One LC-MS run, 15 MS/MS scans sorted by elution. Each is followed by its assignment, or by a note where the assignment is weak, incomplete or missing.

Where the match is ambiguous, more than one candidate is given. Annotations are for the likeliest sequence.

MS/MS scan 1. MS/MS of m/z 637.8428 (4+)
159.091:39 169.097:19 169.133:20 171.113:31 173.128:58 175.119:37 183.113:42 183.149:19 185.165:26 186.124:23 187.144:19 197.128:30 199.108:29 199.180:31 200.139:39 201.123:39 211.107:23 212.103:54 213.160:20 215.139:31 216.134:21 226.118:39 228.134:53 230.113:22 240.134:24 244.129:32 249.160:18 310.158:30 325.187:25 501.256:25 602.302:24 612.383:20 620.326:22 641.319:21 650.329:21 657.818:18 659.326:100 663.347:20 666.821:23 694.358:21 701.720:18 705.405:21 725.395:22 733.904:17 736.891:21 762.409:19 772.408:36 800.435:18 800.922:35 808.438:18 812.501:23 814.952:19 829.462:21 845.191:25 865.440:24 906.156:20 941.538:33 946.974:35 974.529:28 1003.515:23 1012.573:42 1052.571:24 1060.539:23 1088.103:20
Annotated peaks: {"1012.573": "y9", "226.118": "b2-H2O", "941.538": "y8", "244.129": "b2", "602.302": "b6", "812.501": "y7", "725.395": "y20^3", "216.134": "a2", "612.383": "y5", "701.720": "y19^3"}
Interpretation: [Carbamidomethyl]-VSMAGVTSKNVEYLAESIHKVTK (0.35)

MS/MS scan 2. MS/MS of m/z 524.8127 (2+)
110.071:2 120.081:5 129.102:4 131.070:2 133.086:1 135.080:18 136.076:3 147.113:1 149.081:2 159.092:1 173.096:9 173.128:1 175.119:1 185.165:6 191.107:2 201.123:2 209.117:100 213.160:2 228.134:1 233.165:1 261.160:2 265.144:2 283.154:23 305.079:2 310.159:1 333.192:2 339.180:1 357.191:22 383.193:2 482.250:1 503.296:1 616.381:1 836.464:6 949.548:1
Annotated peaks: {"836.464": "y7", "185.165": "a2", "129.102": "y1-H2O", "136.076": "immonium Y", "213.160": "b2", "333.192": "y2", "949.548": "y8", "147.113": "y1", "616.381": "y5", "503.296": "y4", "159.092": "immonium W"}
Interpretation: VLGYLGLWK (0.90)

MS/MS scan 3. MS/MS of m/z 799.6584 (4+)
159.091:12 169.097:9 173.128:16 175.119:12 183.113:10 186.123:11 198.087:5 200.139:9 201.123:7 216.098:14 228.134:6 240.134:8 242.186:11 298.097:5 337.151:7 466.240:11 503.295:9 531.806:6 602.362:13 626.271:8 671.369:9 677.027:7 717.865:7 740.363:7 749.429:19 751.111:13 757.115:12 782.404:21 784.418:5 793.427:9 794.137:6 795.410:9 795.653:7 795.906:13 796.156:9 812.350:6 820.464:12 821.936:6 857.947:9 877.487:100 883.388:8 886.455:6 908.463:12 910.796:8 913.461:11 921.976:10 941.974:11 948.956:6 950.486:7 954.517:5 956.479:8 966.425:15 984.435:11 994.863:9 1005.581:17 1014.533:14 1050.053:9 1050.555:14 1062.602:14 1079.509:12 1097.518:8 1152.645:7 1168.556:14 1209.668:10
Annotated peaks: {"877.487": "y8", "749.429": "y6", "1005.581": "y9", "966.425": "b8-H2O", "216.098": "b2", "1050.555": "y19^2 M+1", "1014.533": "y18^2", "1168.556": "b10", "602.362": "y5", "820.464": "y7", "175.119": "y1", "1079.509": "b9-H2O", "159.091": "immonium W", "913.461": "y17-NH3^2", "984.435": "b8", "466.240": "b4", "186.123": "int. KG", "921.976": "y17^2", "200.139": "int. NI-CO", "857.947": "y16^2", "793.427": "y15^2", "1050.053": "y19^2", "503.295": "y9^2", "883.388": "b7", "1097.518": "b9", "626.271": "b5", "956.479": "y25^3", "910.796": "y24^3", "1152.645": "y10", "812.350": "b6", "948.956": "b17^2", "228.134": "int. NI", "198.087": "b2-H2O", "298.097": "int. HC[Carbamidomethyl]", "784.418": "y15-H2O^2"}
Interpretation: NTLHC[Carbamidomethyl]WATIAK[Carbamidomethyl]QEGTGAFFKGAFSNILR (0.35) or NTLHC[Carbamidomethyl]WATIAKQEGTGAFFK[Carbamidomethyl]GAFSNILR (0.25)
The peaks do not settle the modification site.

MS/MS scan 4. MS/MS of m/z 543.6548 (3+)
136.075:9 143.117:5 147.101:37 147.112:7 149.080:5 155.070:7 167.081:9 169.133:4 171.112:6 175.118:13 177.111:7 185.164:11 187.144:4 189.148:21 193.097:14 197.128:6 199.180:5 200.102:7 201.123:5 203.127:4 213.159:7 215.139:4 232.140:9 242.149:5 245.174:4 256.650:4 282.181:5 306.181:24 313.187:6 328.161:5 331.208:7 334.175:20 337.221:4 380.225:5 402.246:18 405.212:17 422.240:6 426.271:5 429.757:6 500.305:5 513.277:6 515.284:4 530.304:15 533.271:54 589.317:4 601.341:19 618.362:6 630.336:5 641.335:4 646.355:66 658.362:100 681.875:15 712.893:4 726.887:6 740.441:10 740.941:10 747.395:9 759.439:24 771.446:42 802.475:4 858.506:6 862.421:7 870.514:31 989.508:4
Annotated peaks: {"658.362": "y7", "646.355": "b5", "533.271": "b4", "771.446": "y8", "870.514": "y9", "306.181": "a2", "759.439": "b6", "334.175": "b2", "601.341": "y6", "402.246": "y4", "405.212": "b3", "530.304": "y5", "193.097": "a1", "175.118": "y1", "185.164": "int. IV-CO", "232.140": "y2", "136.075": "immonium Y", "331.208": "y3", "213.159": "int. IV", "200.102": "int. AQ", "618.362": "a5", "313.187": "int. IAQ", "858.506": "b7", "171.112": "int. LG", "513.277": "y5-NH3", "242.149": "int. QI", "143.117": "int. LG-CO", "328.161": "int. GAQA", "426.271": "int. IAQI", "641.335": "y7-NH3"}
Interpretation: [Carbamidomethyl]-YIAQIIVLGAQAVGR (0.70)

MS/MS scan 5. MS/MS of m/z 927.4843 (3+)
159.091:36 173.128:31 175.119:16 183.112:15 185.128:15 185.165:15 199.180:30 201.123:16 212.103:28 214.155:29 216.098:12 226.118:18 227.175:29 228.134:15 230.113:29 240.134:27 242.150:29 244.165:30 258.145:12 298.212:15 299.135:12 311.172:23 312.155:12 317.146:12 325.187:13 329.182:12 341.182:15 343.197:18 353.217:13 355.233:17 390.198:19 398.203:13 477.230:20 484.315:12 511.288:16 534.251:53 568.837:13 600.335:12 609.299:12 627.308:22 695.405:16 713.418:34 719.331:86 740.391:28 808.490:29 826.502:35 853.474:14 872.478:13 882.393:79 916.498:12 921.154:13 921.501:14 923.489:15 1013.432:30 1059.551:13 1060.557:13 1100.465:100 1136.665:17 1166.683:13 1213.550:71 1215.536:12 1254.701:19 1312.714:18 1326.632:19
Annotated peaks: {"1100.465": "y10", "719.331": "y7", "882.393": "y8", "1213.550": "y11", "534.251": "y5", "826.502": "b8", "713.418": "b7", "173.128": "int. VT-CO", "199.180": "a2", "1013.432": "y9", "227.175": "b2", "242.150": "int. QL", "808.490": "b8-H2O", "230.113": "y4-H2O^2", "214.155": "int. QL-CO", "212.103": "int. PN", "311.172": "int. PNV", "627.308": "int. PNVSTQ", "477.230": "y4", "390.198": "y3", "1326.632": "y12", "343.197": "int. TQL", "355.233": "int. QIL", "1136.665": "b11", "695.405": "b7-H2O", "201.123": "int. VT", "185.128": "int. LA", "183.112": "int. VT-H2O", "298.212": "b3", "398.203": "int. PNVS", "325.187": "int. LPN", "299.135": "int. STQ-H2O", "484.315": "b5", "317.146": "int. STQ", "258.145": "y2-H2O", "329.182": "int. VTQ"}
Interpretation: ILASVTQLPNVSTQILSMYGQGSNEK via the M+2 peak (0.99)

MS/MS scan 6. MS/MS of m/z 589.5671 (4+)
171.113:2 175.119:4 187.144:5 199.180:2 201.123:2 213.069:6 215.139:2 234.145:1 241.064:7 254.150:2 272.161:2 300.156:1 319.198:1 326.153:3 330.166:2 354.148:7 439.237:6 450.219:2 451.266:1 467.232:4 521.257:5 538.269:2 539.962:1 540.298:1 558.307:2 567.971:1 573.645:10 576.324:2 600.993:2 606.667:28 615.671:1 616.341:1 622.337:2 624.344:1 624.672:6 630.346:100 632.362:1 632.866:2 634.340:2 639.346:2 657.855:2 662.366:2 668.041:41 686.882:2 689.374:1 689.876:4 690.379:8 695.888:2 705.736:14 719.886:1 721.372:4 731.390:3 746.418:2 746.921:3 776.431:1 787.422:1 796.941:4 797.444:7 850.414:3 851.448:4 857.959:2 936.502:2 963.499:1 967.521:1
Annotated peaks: {"630.346": "y16^3", "668.041": "y17^3", "606.667": "y15^3", "705.736": "y18^3", "573.645": "y14^3", "354.148": "b3", "241.064": "b2", "439.237": "b8-NH3^2", "213.069": "a2", "467.232": "b4", "851.448": "y14-NH3^2", "175.119": "y1", "731.390": "y12^2", "326.153": "a3", "171.113": "int. AV", "272.161": "int. AVT", "622.337": "y10^2", "558.307": "y9^2", "936.502": "y16-NH3^2", "201.123": "int. VT", "254.150": "int. AVT-H2O", "538.269": "b5", "657.855": "y11^2", "787.422": "y6", "451.266": "y3", "540.298": "y13^3 M+1", "539.962": "y13^3"}
Interpretation: C[Pyro-carbamidomethyl]PIIAVTRFAQTARQAHLYR (0.75)

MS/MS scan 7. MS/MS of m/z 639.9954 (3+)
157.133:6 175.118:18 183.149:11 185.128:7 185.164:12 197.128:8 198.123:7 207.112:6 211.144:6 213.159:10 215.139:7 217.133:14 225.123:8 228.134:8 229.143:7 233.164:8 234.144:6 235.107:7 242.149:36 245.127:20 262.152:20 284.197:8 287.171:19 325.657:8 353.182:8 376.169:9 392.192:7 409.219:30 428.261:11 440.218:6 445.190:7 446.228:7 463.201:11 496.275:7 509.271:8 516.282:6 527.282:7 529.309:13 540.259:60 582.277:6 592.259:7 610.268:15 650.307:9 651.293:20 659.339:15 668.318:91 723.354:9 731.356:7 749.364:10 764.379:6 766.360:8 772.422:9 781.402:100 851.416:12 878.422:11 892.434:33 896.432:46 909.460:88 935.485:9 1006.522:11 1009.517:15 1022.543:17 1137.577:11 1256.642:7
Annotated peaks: {"781.402": "y6", "668.318": "y5", "909.460": "y7", "540.259": "y4", "896.432": "b7", "242.149": "int. IQ", "892.434": "y7-NH3", "409.219": "y3", "262.152": "y2", "245.127": "y2-NH3", "651.293": "y5-NH3", "287.171": "b2", "175.118": "y1", "1022.543": "y8", "1009.517": "b8", "610.268": "int. PFMSF", "1137.577": "b9", "463.201": "int. PFMS", "878.422": "b7-H2O", "749.364": "b6", "650.307": "y5-H2O", "723.354": "int. PFMSFI", "376.169": "int. PFM", "325.657": "y5-H2O^2", "446.228": "y7-H2O^2", "731.356": "b6-H2O", "1256.642": "y10", "235.107": "int. SF", "392.192": "y3-NH3", "207.112": "int. SF-CO", "764.379": "y6-NH3"}
Interpretation: [Carbamidomethyl]-TKPFMSFIQLQMFSR (0.35) or TK[Carbamidomethyl]PFMSFIQLQMFSR (0.35)
The peaks do not settle the modification site.

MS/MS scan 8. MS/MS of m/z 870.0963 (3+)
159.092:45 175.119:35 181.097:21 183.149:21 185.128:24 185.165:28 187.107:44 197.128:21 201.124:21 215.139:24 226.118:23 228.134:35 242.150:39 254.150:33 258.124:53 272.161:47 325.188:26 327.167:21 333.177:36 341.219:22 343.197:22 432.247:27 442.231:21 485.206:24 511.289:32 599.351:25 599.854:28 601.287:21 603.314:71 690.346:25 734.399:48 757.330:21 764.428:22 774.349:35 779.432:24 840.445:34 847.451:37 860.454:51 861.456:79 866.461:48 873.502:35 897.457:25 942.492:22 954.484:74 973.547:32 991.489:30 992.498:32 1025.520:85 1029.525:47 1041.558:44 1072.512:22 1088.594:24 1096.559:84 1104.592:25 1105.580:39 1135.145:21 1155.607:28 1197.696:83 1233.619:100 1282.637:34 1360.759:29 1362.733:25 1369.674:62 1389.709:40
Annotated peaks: {"1233.619": "y11", "866.461": "y8", "1029.525": "y9", "1389.709": "y13", "333.177": "y3", "774.349": "b8", "432.247": "y4", "779.432": "y7", "1072.512": "b11"}
Interpretation: QAGADISMIGQFGVGFYSAYLVADK (0.90)

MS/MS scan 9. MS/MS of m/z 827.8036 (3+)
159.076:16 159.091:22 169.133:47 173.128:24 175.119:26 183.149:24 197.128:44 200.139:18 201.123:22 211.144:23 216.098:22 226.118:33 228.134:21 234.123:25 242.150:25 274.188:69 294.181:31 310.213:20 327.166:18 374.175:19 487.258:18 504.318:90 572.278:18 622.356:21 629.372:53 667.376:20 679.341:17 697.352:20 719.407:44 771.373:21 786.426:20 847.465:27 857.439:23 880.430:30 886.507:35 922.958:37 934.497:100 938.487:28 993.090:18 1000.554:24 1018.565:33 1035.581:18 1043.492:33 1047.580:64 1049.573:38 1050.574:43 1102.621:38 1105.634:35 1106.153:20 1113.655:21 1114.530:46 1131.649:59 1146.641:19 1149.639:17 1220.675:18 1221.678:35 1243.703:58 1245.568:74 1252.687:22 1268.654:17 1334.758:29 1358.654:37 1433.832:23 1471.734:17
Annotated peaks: none made
Interpretation: no peptide assigned

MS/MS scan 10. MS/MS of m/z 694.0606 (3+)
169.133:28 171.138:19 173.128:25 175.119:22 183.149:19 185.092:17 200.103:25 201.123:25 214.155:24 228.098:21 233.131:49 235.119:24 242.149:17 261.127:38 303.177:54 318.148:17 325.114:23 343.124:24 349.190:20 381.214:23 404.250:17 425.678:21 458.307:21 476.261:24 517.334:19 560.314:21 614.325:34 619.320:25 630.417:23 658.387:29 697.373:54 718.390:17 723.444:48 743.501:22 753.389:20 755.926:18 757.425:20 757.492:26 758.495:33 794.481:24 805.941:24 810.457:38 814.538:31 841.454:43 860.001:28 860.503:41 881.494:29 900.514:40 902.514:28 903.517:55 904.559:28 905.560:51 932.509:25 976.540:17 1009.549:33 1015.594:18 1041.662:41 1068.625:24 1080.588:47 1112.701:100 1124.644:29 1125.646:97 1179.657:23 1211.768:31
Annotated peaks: {"697.373": "y6", "1080.588": "y10", "900.514": "b8", "810.457": "y7", "1009.549": "y9", "881.494": "y8", "1179.657": "y11", "175.119": "y1", "560.314": "y5", "349.190": "y6^2", "755.926": "y14^2"}
Interpretation: KTEPIFALVAQALHATNVR via the M+1 peak (0.99)

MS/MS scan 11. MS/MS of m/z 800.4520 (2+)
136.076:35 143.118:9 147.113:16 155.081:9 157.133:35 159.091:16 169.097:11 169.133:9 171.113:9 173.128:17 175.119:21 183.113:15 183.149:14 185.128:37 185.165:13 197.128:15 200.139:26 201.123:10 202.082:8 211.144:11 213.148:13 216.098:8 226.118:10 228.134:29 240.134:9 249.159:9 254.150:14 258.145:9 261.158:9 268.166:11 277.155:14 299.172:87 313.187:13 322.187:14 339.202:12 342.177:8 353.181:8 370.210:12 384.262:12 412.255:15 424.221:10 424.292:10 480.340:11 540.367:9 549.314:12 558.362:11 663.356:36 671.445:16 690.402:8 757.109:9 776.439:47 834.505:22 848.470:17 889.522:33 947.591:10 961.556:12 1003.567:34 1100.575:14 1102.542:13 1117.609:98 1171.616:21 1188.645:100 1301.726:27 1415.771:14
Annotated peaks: {"1188.645": "y10", "1117.609": "y9", "299.172": "b3", "776.439": "y6", "185.128": "b2", "663.356": "y5", "157.133": "a2", "1003.567": "y8", "889.522": "y7", "228.134": "int. IN", "1301.726": "y11", "200.139": "int. IN-CO", "175.119": "y1", "1171.616": "y10-NH3", "412.255": "b4", "1415.771": "y12", "1100.575": "y9-NH3", "322.187": "y2", "549.314": "y4", "384.262": "a4", "261.158": "int. LF", "342.177": "int. NNL"}
Interpretation: AINLANNLLNNLFR (0.99)

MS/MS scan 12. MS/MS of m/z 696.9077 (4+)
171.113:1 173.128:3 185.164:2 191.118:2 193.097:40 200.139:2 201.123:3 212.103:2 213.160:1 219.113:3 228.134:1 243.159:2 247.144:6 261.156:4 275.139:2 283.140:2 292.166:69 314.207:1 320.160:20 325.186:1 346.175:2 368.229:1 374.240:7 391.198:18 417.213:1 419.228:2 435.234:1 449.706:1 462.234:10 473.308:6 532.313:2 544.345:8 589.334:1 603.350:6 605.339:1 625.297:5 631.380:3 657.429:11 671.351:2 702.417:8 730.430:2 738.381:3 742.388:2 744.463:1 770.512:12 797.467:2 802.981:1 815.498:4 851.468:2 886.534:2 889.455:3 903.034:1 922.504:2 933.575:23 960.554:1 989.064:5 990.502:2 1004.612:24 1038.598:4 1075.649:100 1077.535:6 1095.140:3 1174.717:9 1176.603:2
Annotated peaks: {"989.064": "y20^2", "815.498": "y8", "1038.598": "y21^2", "201.123": "y2-NH3", "1095.140": "y22^2", "886.534": "y9", "730.430": "y22^3", "283.140": "b3", "200.139": "y2-H2O", "802.981": "y16^2", "903.034": "y18^2", "314.207": "y3-NH3", "960.554": "y19^2"}
Interpretation: APNLTVLVGDTVGARLIAHAGSLINLAK (0.90)

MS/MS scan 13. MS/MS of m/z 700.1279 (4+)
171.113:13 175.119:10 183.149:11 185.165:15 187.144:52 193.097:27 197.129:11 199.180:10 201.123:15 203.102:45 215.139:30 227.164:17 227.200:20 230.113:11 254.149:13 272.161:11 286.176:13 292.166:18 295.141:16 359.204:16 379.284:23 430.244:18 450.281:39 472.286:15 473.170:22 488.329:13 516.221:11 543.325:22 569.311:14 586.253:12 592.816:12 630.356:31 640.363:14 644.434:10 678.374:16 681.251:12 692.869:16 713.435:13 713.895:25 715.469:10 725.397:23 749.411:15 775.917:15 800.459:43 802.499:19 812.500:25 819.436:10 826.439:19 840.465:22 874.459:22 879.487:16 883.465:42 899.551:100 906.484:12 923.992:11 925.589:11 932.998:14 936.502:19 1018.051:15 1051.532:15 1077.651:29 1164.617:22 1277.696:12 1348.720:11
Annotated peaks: {"187.144": "a2", "883.465": "y14^2", "215.139": "b2", "725.397": "y11^2", "874.459": "y14-H2O^2", "1164.617": "y8", "936.502": "y6", "826.439": "y13^2", "1018.051": "y17^2", "775.917": "y12^2", "1051.532": "y7", "932.998": "y15^2", "286.176": "b3", "254.149": "int. TGL-H2O", "488.329": "y3", "1277.696": "y9", "923.992": "y15-H2O^2", "197.129": "b2-H2O", "272.161": "int. TGL", "1348.720": "b13"}
Interpretation: TIAVNYTGLVNTTTAILDFWDK[Carbamidomethyl]RK (0.65) or TIAVNYTGLVNTTTAILDFWDKRK[Carbamidomethyl] (0.10)
The peaks do not settle the modification site.

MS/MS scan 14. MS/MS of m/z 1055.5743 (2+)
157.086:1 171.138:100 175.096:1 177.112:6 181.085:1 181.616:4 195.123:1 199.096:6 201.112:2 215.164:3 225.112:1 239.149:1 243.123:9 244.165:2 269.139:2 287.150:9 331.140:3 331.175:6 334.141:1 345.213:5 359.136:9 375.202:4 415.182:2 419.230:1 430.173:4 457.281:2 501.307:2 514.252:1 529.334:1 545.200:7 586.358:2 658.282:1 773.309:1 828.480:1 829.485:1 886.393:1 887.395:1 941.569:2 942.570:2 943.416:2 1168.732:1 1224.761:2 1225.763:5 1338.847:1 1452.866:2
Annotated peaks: {"359.136": "b4", "545.200": "b6", "345.213": "y3", "430.173": "b5", "331.140": "a4", "942.570": "y9 M+1", "1224.761": "y12", "941.569": "y9", "244.165": "y2", "943.416": "b10", "586.358": "y6", "1452.866": "y14", "658.282": "b7", "887.395": "b9 M+1", "886.393": "b9", "828.480": "y8", "773.309": "b8", "529.334": "y5"}
Interpretation: GN[Ammonia-loss]GFADLDIGLLIELGAITPK (0.70)

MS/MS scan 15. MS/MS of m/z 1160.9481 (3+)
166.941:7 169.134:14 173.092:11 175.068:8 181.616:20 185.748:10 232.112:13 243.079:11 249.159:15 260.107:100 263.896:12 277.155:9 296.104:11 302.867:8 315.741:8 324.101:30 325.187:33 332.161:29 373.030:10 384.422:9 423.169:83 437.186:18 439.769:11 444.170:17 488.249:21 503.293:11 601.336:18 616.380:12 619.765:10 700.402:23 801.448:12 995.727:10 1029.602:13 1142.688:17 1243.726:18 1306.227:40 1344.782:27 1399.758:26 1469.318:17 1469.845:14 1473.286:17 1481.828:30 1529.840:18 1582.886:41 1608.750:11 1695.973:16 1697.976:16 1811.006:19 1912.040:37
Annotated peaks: {"260.107": "b2", "423.169": "b3", "1582.886": "y14", "1306.227": "y23^2", "1912.040": "y17", "325.187": "int. PVQ", "1481.828": "y13", "324.101": "int. C[Carbamidomethyl]Y", "1344.782": "y12", "700.402": "int. PVQYLV", "488.249": "int. PVQY", "1811.006": "y16", "1243.726": "y11", "437.186": "int. C[Carbamidomethyl]YI", "601.336": "int. PVQYL", "1142.688": "y10", "1695.973": "y15", "249.159": "int. YI-CO", "232.112": "a2", "1029.602": "y9", "616.380": "y5", "503.293": "y4", "296.104": "int. C[Carbamidomethyl]Y-CO", "277.155": "int. YI"}
Interpretation: VC[Carbamidomethyl]YIFGEPVQYLVTDITHTTLNTVVLSQLR via the M+1 peak (0.90)

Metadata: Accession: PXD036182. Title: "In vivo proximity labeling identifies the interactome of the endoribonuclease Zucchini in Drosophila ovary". Sample origin: Drosophila melanogaster. Experimental condition: material: ovary; genotype: transgenic Zucchini-TurboID; treatment: bait: Zucchini-TurboID; extract: streptavidin-enriched biotinylated peptides. Digestion was done with trypsin. Recorded with HCD fragmentation (instrument: Orbitrap Eclipse).